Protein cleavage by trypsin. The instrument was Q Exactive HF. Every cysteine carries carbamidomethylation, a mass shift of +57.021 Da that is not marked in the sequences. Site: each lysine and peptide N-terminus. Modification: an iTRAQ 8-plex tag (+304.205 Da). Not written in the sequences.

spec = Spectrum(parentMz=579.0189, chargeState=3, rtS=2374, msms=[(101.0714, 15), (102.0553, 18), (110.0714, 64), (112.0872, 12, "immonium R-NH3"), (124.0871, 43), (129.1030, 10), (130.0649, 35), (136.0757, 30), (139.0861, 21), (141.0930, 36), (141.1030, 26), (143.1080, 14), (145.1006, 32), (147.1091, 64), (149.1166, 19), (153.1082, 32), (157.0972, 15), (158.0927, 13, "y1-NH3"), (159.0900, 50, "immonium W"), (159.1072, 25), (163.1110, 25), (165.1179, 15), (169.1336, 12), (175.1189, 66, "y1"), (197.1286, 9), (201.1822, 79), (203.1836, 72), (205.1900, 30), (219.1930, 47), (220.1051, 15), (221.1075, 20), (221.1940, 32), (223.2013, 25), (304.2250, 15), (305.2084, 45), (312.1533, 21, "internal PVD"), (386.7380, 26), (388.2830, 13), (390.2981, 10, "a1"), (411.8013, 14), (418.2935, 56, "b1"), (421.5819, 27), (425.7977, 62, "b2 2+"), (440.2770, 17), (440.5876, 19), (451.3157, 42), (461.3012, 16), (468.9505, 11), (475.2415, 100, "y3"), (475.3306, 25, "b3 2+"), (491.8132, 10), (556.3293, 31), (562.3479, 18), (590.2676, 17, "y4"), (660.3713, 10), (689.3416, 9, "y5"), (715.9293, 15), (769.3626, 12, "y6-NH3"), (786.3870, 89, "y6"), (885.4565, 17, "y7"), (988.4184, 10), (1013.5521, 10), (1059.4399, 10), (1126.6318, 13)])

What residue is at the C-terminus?
R, arginine.

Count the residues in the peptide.
The peptide is 9 residues long.

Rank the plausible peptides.
IKVPVDWNR 99%